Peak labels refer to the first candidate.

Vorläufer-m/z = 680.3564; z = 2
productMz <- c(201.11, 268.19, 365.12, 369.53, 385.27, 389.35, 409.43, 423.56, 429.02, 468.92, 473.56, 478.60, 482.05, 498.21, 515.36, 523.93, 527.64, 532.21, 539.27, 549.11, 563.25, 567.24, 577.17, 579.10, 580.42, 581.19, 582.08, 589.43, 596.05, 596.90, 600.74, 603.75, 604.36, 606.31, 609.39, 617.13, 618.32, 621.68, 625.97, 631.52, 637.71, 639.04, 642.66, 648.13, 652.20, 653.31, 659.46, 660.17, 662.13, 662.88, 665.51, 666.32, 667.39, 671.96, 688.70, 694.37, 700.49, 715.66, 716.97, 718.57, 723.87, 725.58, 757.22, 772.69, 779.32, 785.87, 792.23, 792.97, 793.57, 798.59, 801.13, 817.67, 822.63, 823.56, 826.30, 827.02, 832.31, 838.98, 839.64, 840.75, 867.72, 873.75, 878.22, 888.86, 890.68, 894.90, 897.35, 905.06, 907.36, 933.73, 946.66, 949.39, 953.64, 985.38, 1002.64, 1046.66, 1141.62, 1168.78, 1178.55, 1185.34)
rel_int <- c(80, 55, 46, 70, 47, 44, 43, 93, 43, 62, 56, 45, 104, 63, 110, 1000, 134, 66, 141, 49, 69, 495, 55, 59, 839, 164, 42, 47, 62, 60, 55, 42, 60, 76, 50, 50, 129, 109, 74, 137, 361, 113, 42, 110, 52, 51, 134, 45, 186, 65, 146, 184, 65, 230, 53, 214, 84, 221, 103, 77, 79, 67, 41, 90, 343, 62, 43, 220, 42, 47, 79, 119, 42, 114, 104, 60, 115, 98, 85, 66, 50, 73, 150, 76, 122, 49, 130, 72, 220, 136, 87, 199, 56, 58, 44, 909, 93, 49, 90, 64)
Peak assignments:
y4	567.24
y5 +V	666.32
y6 +I	779.32
y7 +V	878.22
y8 +A	949.39
y9 +P	1046.66
y9 2+	523.93
y10 2+ +L	580.42
b2 +AE	201.11
b5 +LPA	482.05
b7 +VI	694.37
b8 +V	793.57
b9 +N	907.36
y4-H2O	549.11
y5-H2O	648.13
b6-H2O	563.25
y5 iso1	667.39
Sequences that fit:
1) AELPAVIVNM[+15.9949]MR: tentative
2) AELPAVIVNMM[+15.9949]R: tentative
The doubt is over which residue is modified.
Source protein: 3-methyl-2-oxobutanoate dehydrogenase subunit VorB (CPZ25_019420, A0A4P9CEP2) | Neutral mass: 1358.698 Da

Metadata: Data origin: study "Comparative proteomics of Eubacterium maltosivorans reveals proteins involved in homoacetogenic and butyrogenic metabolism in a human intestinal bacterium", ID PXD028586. The sample was prepared from Eubacterium maltosivorans. Sample details: material: cells; time: late exponential phase. Digestion protease: trypsin. Acquired on LTQ Orbitrap with CID. MS2 resolution: low (0.5 m/z tolerance).